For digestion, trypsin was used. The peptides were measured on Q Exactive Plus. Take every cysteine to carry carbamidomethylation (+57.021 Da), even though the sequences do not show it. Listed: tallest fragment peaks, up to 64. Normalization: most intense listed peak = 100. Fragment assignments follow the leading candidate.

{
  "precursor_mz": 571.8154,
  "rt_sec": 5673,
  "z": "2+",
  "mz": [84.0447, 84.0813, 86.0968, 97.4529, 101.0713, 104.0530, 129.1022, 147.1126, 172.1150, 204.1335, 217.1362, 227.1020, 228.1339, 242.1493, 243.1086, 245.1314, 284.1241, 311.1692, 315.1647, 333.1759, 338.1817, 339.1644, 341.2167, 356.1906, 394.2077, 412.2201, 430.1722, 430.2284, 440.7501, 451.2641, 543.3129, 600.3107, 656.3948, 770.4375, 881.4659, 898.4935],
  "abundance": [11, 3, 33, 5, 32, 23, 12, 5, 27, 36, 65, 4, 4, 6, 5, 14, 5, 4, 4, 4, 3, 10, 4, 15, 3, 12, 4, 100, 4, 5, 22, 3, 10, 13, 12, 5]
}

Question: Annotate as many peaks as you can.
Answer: y1 at 147.1126 | y2 at 204.1335 | y3 at 333.1759 | y4 at 430.2284 | y5 at 543.3129 | y6 at 656.3948 | y7 at 770.4375 | y8 at 898.4935 | b2 at 245.1314 | b5 at 600.3107 | y1-H2O at 129.1022 | y3-H2O at 315.1647 | y4-H2O at 412.2201 | y8-NH3 at 881.4659 | y8-H2O++ at 440.7501 | a2 at 217.1362 | int. PE at 227.1020 | int. NL at 228.1339 | int. LQ at 242.1493 | int. QN at 243.1086 | int. PEG at 284.1241 | int. NLL at 341.2167 | int. LQN at 356.1906 | imm E-H2O at 84.0447 | imm K-NH3 at 84.0813 | imm L/I at 86.0968 | imm Q at 101.0713 | imm M at 104.0530

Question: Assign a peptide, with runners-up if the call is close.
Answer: MLQNLLPEGK (99%)

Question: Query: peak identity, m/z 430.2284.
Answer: m/z 430.2284 represents y4, namely the last 4 residues (PEGK), charge 1+.

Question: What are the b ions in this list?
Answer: b2 and b5.

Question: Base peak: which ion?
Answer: At m/z 430.2284 the ion is y4, which denotes the last 4 residues (PEGK), charge 1+.

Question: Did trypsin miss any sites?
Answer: Missed cleavages: none.